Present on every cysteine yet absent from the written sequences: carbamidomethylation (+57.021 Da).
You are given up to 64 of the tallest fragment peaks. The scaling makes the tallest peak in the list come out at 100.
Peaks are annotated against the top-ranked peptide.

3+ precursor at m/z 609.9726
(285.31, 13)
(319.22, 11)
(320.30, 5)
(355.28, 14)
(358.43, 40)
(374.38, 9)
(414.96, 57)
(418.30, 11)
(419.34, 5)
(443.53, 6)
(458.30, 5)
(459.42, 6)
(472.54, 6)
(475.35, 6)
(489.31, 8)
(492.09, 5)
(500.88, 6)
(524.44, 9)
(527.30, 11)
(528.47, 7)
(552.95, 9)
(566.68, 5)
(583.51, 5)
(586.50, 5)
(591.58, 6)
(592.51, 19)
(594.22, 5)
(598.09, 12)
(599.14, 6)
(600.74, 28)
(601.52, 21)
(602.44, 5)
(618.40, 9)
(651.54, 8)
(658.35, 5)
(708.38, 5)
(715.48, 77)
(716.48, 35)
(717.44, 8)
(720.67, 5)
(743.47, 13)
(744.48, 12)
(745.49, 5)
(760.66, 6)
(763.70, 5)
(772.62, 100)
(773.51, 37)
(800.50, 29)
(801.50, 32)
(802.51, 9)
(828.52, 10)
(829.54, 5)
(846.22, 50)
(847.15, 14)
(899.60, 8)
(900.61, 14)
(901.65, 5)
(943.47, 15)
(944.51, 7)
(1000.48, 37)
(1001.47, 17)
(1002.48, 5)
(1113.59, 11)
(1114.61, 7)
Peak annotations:
772.62 → y13^2
715.48 → y6
414.96 → y7^2
846.22 → y14^2
358.43 → y6^2
1000.48 → b8
716.48 → y6 isotope
1001.47 → b8 isotope
943.47 → y8
285.31 → b2
1113.59 → b9
527.30 → b4
828.52 → y7
618.40 → y5
374.38 → y3
651.54 → y11^2
489.31 → y4
1114.61 → b9 isotope
944.51 → y8 isotope
500.88 → b8^2
443.53 → b7^2
829.54 → y7 isotope
658.35 → b5
Rank 1: HFLEMNIDLPEDKAR
Conf.: 99%
PTMs: none
Calculated monoisotopic mass: 1826.8985 Da
Mass error: -1.4 ppm
Matched intensity: 56%
Backbone bonds with an ion: 10 of 14
Observed mass: 1826.896 Da

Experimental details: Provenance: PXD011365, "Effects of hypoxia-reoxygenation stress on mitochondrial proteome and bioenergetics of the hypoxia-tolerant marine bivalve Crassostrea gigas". organism=Magallana gigas. Proteolysis was carried out with trypsin. The fragment scans are low resolution (about ±0.5 m/z).